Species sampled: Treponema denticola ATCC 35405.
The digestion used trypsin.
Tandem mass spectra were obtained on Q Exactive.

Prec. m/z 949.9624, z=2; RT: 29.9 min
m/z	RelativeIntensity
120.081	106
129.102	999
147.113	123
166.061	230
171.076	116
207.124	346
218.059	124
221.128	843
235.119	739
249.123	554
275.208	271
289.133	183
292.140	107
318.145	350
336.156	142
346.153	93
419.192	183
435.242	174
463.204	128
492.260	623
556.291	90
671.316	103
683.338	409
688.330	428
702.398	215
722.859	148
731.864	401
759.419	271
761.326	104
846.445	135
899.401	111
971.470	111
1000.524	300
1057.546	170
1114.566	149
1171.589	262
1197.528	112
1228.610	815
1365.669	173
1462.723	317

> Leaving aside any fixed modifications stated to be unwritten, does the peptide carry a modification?
Yes, namely carbamidomethylation on C18.

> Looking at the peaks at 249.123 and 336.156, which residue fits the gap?
It works out to 87.033, which fits serine (S) (residue mass 87.032).

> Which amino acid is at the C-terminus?
Lysine (K)

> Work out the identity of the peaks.
147.113 = y1 +K | 275.208 = y2 +K | 435.242 = y3 +C[Carbamidomethyl] | 492.260 = y4 +G | 702.398 = y6 +PI | 759.419 = y7 +G | 846.445 = y8 +S | 1000.524 = y10 +PG | 1057.546 = y11 +G | 1114.566 = y12 +G | 1171.589 = y13 +G | 1228.610 = y14 +G | 1365.669 = y15 +H | 683.338 = y15^2 | 1462.723 = y16 +P | 731.864 = y16^2 | 249.123 = b2 +TF | 336.156 = b3 +S | 671.316 = b6 +TPH | 899.401 = b10 | 1197.528 = b14 | 129.102 = y1-H2O | 722.859 = y16-H2O^2 | 318.145 = b3-H2O | 419.192 = b4-H2O | 221.128 = a2 | 207.124 = internal PH-CO | 218.059 = internal GC[Carbamidomethyl] | 235.119 = internal PH | 289.133 = internal C[Carbamidomethyl]K | 292.140 = internal PHG | 346.153 = internal GC[Carbamidomethyl]K | 463.204 = internal PHGGGG | 556.291 = internal PIGC[Carbamidomethyl]K | 120.081 = F immonium

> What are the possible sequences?
TFSTPHGGGGPGSGPIGC[Carbamidomethyl]KK
Estimated confidence: confident, 99%
Next best: none

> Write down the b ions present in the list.
b2, b3, b6, b10 and b14.

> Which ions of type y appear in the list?
y1, y2, y3, y4, y6, y7, y8, y10, y11, y12, y13, y14, y15 and y16.

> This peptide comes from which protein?
Probable glycine dehydrogenase (decarboxylating) subunit 2 (gcvPB, P62031), residues 265 to 284.

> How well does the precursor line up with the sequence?
The theoretical value, m/z 949.9625, yields a relative error of -0.1 ppm.